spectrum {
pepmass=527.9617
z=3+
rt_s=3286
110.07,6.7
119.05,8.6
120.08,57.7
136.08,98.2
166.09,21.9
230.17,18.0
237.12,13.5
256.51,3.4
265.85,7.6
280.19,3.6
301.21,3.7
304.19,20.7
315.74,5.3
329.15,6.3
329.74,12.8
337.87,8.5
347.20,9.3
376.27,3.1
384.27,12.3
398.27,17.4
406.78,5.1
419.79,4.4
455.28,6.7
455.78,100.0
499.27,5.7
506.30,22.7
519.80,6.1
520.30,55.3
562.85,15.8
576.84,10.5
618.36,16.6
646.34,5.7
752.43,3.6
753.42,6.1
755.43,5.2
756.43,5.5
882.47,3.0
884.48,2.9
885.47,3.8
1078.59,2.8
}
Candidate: [TMT6plex]-AK[TMT6plex]HDELTYF - near certain
Molecular formula: C68[13C]8H114N14[15N]2O20
Calculated mass: 1580.8604 Da
Precursor error: +1.8 ppm
Intensity explained: 68%
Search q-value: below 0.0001
Source protein: Cystatin-B (CSTB, P04080)
Location: 90-98
Species: Homo sapiens
Precursor neutral mass: 1580.863 Da
Residues whose order the peaks leave open: none
Peak identities: y1 166.09, y2 329.15, b1 301.21, b2(2+) 329.74, b3(2+) 398.27, b4(2+) 455.78, b5(2+) 520.30, b6(2+) 576.84, b7-18(2+) 618.36, imm(H) 110.07, imm(F) 120.08, imm(Y) 136.08, whole tag 230.17

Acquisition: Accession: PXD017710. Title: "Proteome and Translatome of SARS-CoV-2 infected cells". Taxon: Homo sapiens. Sample conditions: run type: fraction series; material: cells; fraction: 3. The enzyme used for digestion was trypsin. Data were collected with HCD fragmentation on Q Exactive HF.